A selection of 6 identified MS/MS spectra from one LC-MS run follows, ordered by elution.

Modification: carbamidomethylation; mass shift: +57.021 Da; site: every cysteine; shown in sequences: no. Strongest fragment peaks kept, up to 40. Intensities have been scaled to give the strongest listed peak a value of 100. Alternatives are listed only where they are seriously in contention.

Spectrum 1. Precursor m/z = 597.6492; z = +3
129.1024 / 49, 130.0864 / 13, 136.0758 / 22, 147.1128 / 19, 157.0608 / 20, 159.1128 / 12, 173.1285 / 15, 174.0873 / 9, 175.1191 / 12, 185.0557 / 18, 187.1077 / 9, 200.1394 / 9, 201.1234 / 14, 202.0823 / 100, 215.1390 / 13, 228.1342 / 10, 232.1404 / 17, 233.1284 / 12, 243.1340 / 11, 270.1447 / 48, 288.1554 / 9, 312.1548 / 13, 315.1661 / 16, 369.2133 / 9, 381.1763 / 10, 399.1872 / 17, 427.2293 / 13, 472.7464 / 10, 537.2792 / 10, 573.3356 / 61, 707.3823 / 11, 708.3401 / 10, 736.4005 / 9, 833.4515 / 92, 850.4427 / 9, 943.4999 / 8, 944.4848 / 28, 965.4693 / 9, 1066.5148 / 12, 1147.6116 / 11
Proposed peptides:
1. SNIESLSVQPYPNSKK 0.90
Modified residues: none
Formula: C78H127N21O27
Bond coverage: 7 of 15
Identified fragments: y1 (147.11) | y5 (573.34) | y6 (736.40) | y7 (833.45) | y10 (1147.61) | b2 (202.08) | b3 (315.17) | y1-H2O (129.10) | y1-NH3 (130.09) | y8-H2O (943.50) | y8-NH3 (944.48) | y8-NH3^2 (472.75) | b2-NH3 (185.06) | a2 (174.09) | internal-SV-CO (159.11) | internal-SL-CO (173.13) | internal-SV (187.11) | internal-NI-CO (200.14) | internal-SL (201.12) | internal-IE-CO (215.14) | internal-NI (228.13) | internal-IE (243.13) | internal-SLS-H2O (270.14) | internal-SLS (288.16) | internal-PNSK (427.23) | Imm-Y (136.08)

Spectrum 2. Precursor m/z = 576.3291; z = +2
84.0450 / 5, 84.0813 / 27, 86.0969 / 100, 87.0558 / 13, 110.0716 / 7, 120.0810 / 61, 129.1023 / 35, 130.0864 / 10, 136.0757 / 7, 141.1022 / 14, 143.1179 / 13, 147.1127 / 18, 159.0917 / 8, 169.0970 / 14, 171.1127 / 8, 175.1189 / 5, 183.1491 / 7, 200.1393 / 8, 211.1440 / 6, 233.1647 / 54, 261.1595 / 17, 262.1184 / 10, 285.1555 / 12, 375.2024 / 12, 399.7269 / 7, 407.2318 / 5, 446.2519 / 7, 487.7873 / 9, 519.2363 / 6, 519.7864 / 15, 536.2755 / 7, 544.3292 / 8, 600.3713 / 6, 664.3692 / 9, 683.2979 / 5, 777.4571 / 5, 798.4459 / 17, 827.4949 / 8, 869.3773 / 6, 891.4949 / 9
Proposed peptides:
1. LFNLKEM[Oxidation]LK 0.99
Modified residues: oxidation on M7
Formula: C53H90N12O14S
Bond coverage: 7 of 8
Identified fragments: y1 (147.11) | y3 (407.23) | y4 (536.28) | y5 (664.37) | y6 (777.46) | y7 (891.49) | y7^2 (446.25) | y8^2 (519.79) | b2 (261.16) | b3 (375.20) | y1-H2O (129.10) | y1-NH3 (130.09) | y5-CH4SO (600.37) | y7-CH4SO (827.49) | y8-CH4SO^2 (487.79) | a2 (233.16) | precursor-CH4SO^2 (544.33) | internal-FN (262.12) | Imm-E-H2O (84.05) | Imm-K-NH3 (84.08) | Imm-L/I (86.10) | Imm-N (87.06) | Imm-F (120.08)

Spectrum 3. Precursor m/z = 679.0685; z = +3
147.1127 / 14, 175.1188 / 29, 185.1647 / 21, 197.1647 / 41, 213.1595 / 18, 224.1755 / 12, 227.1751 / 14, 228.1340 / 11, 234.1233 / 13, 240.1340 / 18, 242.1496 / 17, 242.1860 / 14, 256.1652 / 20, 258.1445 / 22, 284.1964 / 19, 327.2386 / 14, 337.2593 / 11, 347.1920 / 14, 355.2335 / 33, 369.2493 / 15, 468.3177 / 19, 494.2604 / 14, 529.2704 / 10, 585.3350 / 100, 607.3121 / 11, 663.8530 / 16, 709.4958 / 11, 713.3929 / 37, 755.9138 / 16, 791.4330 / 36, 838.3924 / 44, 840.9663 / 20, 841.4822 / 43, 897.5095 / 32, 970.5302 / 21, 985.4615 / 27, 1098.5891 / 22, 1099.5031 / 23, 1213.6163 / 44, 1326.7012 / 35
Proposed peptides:
1. KILVAAIIDQEKQPALER 0.99
Modified residues: none
Formula: C91H159N25O27
Bond coverage: 12 of 17
Identified fragments: y1 (175.12) | y5 (585.34) | y6 (713.39) | y7 (841.48) | y8 (970.53) | y9 (1098.59) | y10 (1213.62) | y10^2 (607.31) | y11 (1326.70) | y11^2 (663.85) | y13^2 (755.91) | y14^2 (791.43) | y15^2 (840.97) | y16^2 (897.51) | b2 (242.19) | b7 (709.50) | b2-H2O (224.18) | b3-H2O (337.26) | internal-LV-CO (185.16) | internal-LV (213.16) | internal-IL (227.18) | internal-VAA (242.15) | internal-AAI (256.17) | internal-LVA (284.20) | internal-LVAA (355.23) | internal-AAII (369.25)
Probably co-isolated: SGINFSEQFAEK [z=2] - y1 (147.11) | b3 (258.14) | y3 (347.19) | y4 (494.26) | y7 (838.39) | y8 (985.46) | y9 (1099.50)

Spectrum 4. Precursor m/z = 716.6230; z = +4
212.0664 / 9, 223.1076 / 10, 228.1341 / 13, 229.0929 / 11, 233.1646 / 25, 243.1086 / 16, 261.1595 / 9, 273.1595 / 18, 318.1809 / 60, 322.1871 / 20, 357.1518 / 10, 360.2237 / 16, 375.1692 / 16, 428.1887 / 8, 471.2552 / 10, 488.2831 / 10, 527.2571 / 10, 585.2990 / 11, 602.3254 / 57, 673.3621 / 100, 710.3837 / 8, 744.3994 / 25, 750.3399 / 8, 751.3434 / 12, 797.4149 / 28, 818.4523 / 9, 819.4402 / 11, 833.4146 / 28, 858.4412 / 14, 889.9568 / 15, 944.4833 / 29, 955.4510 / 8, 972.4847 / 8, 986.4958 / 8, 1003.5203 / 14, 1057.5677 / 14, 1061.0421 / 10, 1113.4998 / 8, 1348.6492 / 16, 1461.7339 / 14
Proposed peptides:
1. GLFISYENKNRIDDLLNNAANQNVK 0.90
Modified residues: none
Formula: C124H199N37O41
Bond coverage: 10 of 24
Identified fragments: y3 (360.22) | y4 (488.28) | y5 (602.33) | y6 (673.36) | y7 (744.40) | y8 (858.44) | y9 (972.48) | b3 (318.18) | b14^2 (833.41) | b15^2 (889.96) | b17^2 (1003.52) | y4-NH3 (471.26) | y5-NH3 (585.30) | y9-NH3 (955.45) | internal-LN (228.13) | internal-NN (229.09) | internal-LF-CO (233.16) | internal-NQ (243.11) | internal-LF (261.16) | internal-NQN (357.15) | internal-ANQN (428.19)

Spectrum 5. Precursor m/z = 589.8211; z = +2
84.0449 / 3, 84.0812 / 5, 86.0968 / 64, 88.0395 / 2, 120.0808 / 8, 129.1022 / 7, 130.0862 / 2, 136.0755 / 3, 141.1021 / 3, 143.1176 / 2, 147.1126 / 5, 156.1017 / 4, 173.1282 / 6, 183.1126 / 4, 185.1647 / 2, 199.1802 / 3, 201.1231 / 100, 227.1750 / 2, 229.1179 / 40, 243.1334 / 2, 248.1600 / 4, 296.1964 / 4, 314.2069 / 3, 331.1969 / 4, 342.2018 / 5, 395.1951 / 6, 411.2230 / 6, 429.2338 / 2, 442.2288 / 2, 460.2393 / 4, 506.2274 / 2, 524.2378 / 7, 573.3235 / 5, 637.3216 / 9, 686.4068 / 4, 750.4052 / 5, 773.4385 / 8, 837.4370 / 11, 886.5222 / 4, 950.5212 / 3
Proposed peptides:
1. DILSLLEM[Oxidation]TK 0.99
Modified residues: oxidation on M8
Formula: C51H91N11O18S
Bond coverage: 8 of 9
Identified fragments: y1 (147.11) | y2 (248.16) | y3 (395.20) | y4 (524.24) | y5 (637.32) | y6 (750.41) | y7 (837.44) | y8 (950.52) | b2 (229.12) | b3 (342.20) | b4 (429.23) | y1-H2O (129.10) | y1-NH3 (130.09) | y3-CH4SO (331.20) | y4-CH4SO (460.24) | y4-H2O (506.23) | y5-CH4SO (573.32) | y6-CH4SO (686.41) | y7-CH4SO (773.44) | y8-CH4SO (886.52) | b4-H2O (411.22) | a1 (88.04) | a2 (201.12) | a3 (314.21) | internal-IL-CO (199.18) | internal-IL (227.18) | internal-LE (243.13) | Imm-E-H2O (84.04) | Imm-K-NH3 (84.08) | Imm-L/I (86.10)

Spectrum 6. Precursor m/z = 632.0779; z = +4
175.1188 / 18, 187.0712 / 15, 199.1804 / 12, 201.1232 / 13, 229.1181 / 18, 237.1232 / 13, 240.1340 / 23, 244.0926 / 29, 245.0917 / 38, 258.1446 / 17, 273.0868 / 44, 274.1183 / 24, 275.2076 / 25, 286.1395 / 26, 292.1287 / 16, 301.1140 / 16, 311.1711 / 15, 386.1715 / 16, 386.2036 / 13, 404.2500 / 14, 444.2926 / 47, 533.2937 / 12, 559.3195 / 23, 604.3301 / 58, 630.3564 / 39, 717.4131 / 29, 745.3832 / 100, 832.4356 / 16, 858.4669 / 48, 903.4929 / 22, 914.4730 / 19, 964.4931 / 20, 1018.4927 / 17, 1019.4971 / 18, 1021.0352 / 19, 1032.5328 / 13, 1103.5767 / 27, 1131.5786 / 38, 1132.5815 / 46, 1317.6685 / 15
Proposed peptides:
1. AGADGILTYFAKDVAEWLAEEKK 0.99
Modified residues: none
Formula: C116H177N27O36
Bond coverage: 12 of 22
Identified fragments: y2 (275.21) | y3 (404.25) | y4 (533.29) | y5 (604.33) | y6 (717.41) | y7 (903.49) | y8 (1032.53) | y9 (1103.58) | y11 (1317.67) | y14^2 (832.44) | y16^2 (964.49) | y17^2 (1021.04) | y4-H2O^2 (258.14) | internal-GAD (244.09) | internal-DGI (286.14) | internal-GADG (301.11)

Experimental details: The sample originates from Aliivibrio salmonicida LFI1238. Cultures in minimal medium with 1% beta-chitin harvested at mid-exponential phase; supernatant, pellet and chitin-bound fractions; BugBuster lysis, TCA precipitation, short SDS-gel cleanup, in-gel trypsin digestion, C18 ZipTip; label-free LC-MS/MS on Q Exactive. The proteins had been digested by trypsin. Measured on Q Exactive (HCD).